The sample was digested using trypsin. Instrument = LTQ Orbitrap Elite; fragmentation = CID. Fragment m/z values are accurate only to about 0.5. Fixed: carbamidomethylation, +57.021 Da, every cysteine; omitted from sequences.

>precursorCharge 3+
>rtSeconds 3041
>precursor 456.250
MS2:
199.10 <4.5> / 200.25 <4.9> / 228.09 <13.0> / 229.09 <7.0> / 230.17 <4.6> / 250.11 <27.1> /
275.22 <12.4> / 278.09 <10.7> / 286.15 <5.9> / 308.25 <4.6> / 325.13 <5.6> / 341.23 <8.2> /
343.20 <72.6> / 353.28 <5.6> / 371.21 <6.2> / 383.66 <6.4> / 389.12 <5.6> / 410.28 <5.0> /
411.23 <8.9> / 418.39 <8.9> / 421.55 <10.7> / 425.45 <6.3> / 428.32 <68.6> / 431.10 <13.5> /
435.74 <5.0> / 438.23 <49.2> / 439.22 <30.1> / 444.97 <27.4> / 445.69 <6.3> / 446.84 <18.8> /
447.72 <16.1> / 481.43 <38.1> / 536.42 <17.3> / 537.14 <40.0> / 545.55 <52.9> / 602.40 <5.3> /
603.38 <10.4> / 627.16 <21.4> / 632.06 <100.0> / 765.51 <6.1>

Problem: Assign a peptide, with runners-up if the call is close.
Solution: NYQPVYVIDKK
How sure: near certain

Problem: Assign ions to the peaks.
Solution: y2 (275.22), y8^2 (481.43), y9^2 (545.55), y10^2 (627.16), y10^3 (418.39), b2 (278.09), y9-18^2 (536.42), b3-17 (389.12)